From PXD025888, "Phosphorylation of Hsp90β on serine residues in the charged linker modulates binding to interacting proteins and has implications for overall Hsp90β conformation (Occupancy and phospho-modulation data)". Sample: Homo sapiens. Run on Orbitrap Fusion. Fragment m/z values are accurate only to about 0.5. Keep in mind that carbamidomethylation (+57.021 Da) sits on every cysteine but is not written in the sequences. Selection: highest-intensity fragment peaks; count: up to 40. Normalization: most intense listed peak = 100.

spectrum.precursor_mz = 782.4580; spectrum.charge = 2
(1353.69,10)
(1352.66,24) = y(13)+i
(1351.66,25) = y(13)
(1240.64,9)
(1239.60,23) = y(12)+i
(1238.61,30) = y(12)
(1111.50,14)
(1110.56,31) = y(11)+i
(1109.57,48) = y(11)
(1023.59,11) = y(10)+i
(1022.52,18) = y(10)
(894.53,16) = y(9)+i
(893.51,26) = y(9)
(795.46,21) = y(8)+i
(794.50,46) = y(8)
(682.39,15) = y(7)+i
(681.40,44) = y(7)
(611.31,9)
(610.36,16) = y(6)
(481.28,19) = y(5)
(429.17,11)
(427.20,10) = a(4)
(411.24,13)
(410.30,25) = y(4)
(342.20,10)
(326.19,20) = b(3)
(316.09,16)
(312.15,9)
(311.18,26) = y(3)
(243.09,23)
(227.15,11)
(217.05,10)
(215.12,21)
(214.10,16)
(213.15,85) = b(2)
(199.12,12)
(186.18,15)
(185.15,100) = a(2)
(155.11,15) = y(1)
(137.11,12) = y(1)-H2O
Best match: VILESEVIAEAVGVK[+8.0142]
Chance of being right: 99%
Other contenders: none found
Modified residues: a heavy SILAC label on K15; Calculated mass: 1562.9011 Da; Precursor mass error: +0.2 ppm; Share of listed intensity explained: 77%; Protein match: NF-kappa-B-repressing factor (NKRF, O15226); Protein positions: 482-496; Taxon: Homo sapiens; Observed mass: 1562.901 Da